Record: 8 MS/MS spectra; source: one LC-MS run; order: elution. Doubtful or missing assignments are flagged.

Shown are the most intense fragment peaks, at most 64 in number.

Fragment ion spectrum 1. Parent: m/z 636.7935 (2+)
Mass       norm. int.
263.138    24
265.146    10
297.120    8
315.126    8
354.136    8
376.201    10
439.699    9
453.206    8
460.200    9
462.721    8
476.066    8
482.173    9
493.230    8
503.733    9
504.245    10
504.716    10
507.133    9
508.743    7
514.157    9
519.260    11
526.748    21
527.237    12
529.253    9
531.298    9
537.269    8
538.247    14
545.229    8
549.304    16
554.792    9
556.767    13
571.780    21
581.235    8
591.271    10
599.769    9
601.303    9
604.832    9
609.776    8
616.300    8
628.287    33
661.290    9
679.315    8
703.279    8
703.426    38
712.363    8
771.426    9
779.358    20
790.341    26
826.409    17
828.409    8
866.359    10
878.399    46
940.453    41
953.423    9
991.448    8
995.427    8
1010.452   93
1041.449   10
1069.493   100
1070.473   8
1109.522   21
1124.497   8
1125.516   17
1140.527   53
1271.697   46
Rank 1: YVGKTYNNEAN
Match confidence: 99%
Formula: C55H81N15O20
Error: -4.5 ppm
Residues the ladder does not order: K4-T5
Annotation: {"b(2)+": 263.14, "y(3)-H2O+": 315.13, "b(5)-H2O+": 531.30, "b(5)+": 549.30, "p-NH3++": 628.29, "b(6)+": 712.36, "b(7)+": 826.41, "b(8)+": 940.45, "y(8)+": 953.42, "y(9)+": 1010.45, "b(9)+": 1069.49, "y(10)+": 1109.52, "b(10)+": 1140.53}

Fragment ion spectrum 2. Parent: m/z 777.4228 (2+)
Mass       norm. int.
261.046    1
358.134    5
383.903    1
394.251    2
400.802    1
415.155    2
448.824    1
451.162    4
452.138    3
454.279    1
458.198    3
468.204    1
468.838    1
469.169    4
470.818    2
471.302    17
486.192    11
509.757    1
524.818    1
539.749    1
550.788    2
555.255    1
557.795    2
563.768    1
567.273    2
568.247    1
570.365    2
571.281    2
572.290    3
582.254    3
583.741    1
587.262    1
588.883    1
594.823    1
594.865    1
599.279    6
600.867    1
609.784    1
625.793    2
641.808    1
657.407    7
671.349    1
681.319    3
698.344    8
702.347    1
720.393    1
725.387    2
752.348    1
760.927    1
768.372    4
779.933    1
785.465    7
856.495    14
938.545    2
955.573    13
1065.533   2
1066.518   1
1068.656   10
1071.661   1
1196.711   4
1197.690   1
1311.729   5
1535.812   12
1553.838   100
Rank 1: NQN(+0.98)GAIVAQSVPKAR
Match confidence: 98%
Formula: C65H112N22O22
Error: -0.7 ppm
Residues the ladder does not order: P12-R15
Annotation: {"b(3)+": 358.13, "b(4)+": 415.16, "y(4)-NH3+": 454.28, "a(5)+": 458.20, "b(5)-NH3+": 469.17, "y(4)+": 471.30, "b(5)+": 486.19, "y(5)+": 570.37, "a(6)+": 571.28, "b(6)-NH3+": 582.25, "b(6)+": 599.28, "y(6)+": 657.41, "b(7)-NH3+": 681.32, "b(7)+": 698.34, "y(14)++": 720.39, "b(8)-NH3+": 752.35, "y(7)+": 785.47, "y(8)+": 856.50, "y(9)-NH3+": 938.55, "y(9)+": 955.57, "b(11)-H2O+": 1065.53, "b(11)-NH3+": 1066.52, "y(10)+": 1068.66, "y(12)+": 1196.71, "y(13)+": 1311.73, "p+": 1553.84}

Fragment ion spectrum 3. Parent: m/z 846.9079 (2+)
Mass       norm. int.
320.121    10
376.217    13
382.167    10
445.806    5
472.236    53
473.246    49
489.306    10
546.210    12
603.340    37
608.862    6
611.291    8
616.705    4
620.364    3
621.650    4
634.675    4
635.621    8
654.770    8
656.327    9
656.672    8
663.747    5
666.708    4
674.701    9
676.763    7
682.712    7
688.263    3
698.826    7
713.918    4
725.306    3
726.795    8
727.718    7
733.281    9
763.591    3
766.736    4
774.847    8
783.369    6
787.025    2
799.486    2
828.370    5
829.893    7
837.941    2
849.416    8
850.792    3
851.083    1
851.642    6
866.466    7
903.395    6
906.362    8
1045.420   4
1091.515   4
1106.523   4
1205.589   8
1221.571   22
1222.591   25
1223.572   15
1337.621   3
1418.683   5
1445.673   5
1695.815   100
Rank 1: KLN(+0.98)DPSGDFDNLGATK
Match confidence: 75%
Annotation: {"int. GDF": 320.12, "y(4)+": 376.22, "b(4)+": 472.24, "y(5)+": 489.31, "y(6)+": 603.34, "y(12)++": 611.29, "b(6)+": 656.33, "b(8)+": 828.37, "y(11)-H2O+": 1106.52, "y(12)+": 1221.57, "b(14)+": 1445.67}

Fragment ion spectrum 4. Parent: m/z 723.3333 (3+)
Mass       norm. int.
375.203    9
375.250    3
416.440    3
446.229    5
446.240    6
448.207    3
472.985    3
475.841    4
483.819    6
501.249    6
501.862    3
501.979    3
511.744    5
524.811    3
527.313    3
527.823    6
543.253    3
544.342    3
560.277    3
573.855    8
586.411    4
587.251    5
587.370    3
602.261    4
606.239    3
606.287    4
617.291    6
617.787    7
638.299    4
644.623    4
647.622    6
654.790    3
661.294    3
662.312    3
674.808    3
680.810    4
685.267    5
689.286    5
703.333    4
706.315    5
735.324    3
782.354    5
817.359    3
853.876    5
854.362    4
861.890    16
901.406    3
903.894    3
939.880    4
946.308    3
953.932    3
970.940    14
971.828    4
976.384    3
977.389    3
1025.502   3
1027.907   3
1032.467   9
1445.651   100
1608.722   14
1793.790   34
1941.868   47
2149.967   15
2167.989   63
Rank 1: NLFANYPDPDKTGESATN(+0.98)GR
Match confidence: 95%
Formula: C92H138N26O35
Error: -1.7 ppm
Residues the ladder does not order: N1-L2, D10-K11, T12-G13, S15-A16, T17-R20
Annotation: {"b(3)+": 375.20, "b(4)+": 446.24, "y(4)+": 448.21, "y(5)-H2O+": 501.25, "b(5)-NH3+": 543.25, "b(5)+": 560.28, "y(6)+": 606.29, "y(12)++": 617.29, "y(12)++ isotope": 617.79, "b(11)++": 638.30, "y(18)+++": 647.62, "y(13)++": 674.81, "b(6)-NH3+": 706.32, "y(7)+": 735.32, "y(16)++": 861.89, "y(18)++": 970.94, "b(9)+": 1032.47, "y(14)+": 1445.65, "y(15)+": 1608.72, "y(17)+": 1793.79, "p+": 2167.99}

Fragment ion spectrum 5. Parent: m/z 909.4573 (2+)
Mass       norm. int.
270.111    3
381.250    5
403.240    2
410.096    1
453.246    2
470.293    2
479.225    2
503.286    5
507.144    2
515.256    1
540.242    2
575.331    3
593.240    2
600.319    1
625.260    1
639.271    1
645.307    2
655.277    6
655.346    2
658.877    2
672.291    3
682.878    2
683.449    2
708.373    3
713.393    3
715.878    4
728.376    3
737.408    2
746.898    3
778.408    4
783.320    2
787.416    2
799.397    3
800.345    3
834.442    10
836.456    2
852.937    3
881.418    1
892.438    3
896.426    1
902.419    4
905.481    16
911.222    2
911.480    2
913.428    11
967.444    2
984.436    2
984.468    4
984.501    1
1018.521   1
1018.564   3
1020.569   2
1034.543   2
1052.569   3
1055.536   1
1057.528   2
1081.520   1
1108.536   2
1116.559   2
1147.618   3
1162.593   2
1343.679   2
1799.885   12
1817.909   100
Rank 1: NN(+0.98)GTNGLQLAPYATVQR
Match confidence: 55%
Close rivals: NNGTN(+0.98)GLQLAPYATVQR [25%]; N(+0.98)NGTNGLQLAPYATVQR [5%]
Annotation (best match): {"y(8)++": 453.25, "y(4)+": 503.29, "b(7)-NH3+": 655.28, "y(12)++": 658.88, "b(7)+": 672.29, "y(13)++": 715.88, "y(6)+": 737.41, "b(8)-NH3+": 783.32, "b(8)+": 800.35, "y(7)+": 834.44, "b(9)-NH3+": 896.43, "y(8)+": 905.48, "b(9)+": 913.43, "b(10)-NH3+": 967.44, "b(10)+": 984.47, "y(9)+": 1018.56, "b(11)+": 1081.52, "p+": 1817.91}

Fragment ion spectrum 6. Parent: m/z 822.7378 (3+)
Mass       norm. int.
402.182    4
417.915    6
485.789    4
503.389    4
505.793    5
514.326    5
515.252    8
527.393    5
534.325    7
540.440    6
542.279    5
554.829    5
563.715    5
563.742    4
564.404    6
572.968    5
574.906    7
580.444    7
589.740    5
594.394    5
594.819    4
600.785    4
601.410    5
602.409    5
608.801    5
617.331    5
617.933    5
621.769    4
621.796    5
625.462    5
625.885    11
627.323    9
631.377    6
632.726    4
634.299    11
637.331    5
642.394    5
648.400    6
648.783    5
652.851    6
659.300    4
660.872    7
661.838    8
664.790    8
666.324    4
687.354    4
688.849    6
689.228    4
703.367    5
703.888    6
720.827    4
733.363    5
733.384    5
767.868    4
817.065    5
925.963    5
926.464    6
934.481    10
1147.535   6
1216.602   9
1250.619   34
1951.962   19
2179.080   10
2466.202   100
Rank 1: WTNLTNTEK(+57.02)APGYSLVNMDVR
Match confidence: 40%
Annotation: {"b(3)+": 402.18, "b(4)+": 515.25, "b(10)++": 608.80, "int. PGYSLV": 617.33, "y(5)+": 634.30, "y(6)+": 733.36, "p-NH3+++": 817.07, "y(16)++": 925.96, "y(16)++ isotope": 926.46, "b(10)+": 1216.60, "y(11)+": 1250.62, "y(17)+": 1951.96, "y(19)+": 2179.08, "p+": 2466.20}

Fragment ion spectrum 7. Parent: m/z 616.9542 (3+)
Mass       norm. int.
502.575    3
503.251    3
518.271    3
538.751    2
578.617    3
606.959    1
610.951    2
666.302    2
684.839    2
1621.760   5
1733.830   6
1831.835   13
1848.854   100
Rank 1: no peptide assigned

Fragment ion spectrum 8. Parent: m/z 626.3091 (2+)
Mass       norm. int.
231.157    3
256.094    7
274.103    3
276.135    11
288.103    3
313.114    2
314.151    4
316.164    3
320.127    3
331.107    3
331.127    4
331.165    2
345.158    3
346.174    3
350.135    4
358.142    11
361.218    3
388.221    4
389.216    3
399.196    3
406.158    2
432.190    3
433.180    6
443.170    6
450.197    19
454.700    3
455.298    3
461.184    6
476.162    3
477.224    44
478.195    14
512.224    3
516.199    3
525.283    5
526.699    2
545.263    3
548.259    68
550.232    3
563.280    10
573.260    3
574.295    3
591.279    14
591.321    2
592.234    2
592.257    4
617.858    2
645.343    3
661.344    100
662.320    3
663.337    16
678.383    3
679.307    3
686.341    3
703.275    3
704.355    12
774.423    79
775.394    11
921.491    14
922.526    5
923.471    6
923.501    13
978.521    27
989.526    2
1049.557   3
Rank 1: N(+0.98)SAGFIIAGMNR
Match confidence: 99%
Formula: C53H86N16O17S
Error: -3.3 ppm
Residues the ladder does not order: N1-S2, G9-R12
Annotation: {"b(3)-H2O+": 256.09, "b(3)+": 274.10, "int. AGF": 276.14, "b(4)-H2O+": 313.11, "b(4)+": 331.13, "int. AGFI": 389.22, "a(5)+": 450.20, "y(4)+": 477.22, "b(5)+": 478.20, "y(10)++": 525.28, "y(5)+": 548.26, "a(6)+": 563.28, "b(6)-H2O+": 573.26, "b(6)+": 591.28, "y(6)+": 661.34, "b(7)-H2O+": 686.34, "b(7)+": 704.36, "y(7)+": 774.42, "b(8)+": 775.39, "y(8)+": 921.49, "y(9)+": 978.52, "y(10)+": 1049.56}

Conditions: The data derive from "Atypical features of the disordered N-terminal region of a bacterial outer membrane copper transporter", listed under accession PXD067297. Sampled organism(s): Caulobacter vibrioides NA1000. Sample details: strain: NA1000; medium: PYE. Cleaved with trypsin. Instrument used: timsTOF Pro.